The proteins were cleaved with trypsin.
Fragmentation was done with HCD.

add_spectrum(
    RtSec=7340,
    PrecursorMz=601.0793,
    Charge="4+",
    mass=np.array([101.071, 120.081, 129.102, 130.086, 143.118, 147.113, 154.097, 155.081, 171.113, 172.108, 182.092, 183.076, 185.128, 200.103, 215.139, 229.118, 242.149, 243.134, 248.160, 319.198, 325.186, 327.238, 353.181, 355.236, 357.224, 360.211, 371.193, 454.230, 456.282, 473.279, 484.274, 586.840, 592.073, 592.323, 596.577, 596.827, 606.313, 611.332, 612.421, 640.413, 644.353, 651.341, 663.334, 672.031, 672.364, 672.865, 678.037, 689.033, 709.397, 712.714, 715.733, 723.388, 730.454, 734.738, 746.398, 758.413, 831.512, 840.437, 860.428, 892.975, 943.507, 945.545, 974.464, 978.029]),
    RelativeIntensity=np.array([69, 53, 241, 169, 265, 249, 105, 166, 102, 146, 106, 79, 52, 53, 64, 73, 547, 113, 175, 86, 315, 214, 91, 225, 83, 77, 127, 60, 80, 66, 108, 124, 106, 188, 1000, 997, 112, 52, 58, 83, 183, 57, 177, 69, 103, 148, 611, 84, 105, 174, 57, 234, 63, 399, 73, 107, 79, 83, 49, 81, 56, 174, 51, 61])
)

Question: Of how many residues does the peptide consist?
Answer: The peptide has 23 residues.

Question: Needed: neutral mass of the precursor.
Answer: 2400.288 Da = 4 × (m/z − 1.00728).

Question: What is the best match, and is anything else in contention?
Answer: QAGITVRMVTGDNINTARAIATK (confidence 99%)

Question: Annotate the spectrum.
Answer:
m/z 101.071: a1
m/z 129.102: y1-H2O
m/z 130.086: y1-NH3
m/z 143.118: internal-GI-CO
m/z 147.113: y1
m/z 171.113: internal-GI
m/z 172.108: a2
m/z 182.092: b2-H2O
m/z 183.076: b2-NH3
m/z 185.128: internal-AI
m/z 200.103: b2
m/z 215.139: internal-IT
m/z 242.149: internal-AGI
m/z 248.160: y2
m/z 319.198: y3
m/z 353.181: b4-NH3
m/z 357.224: internal-TVR
m/z 454.230: b5-NH3
m/z 473.279: y9^2
m/z 586.840: y11^2
m/z 596.577: precursor-H2O^4
m/z 596.827: precursor-NH3^4
m/z 606.313: b12-H2O^2
m/z 611.332: y17^3
m/z 644.353: y12^2
m/z 663.334: b13-H2O^2
m/z 672.865: y13^2
m/z 678.037: y19^3
m/z 709.397: b7-NH3
m/z 715.733: y20^3
m/z 723.388: y14^2
m/z 730.454: y7
m/z 734.738: y21^3
m/z 758.413: y22^3
m/z 840.437: b8-NH3
m/z 945.545: y9

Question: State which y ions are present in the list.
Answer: y1, y2, y3, y7, y9, y11, y12, y13, y14, y17, y19, y20, y21 and y22.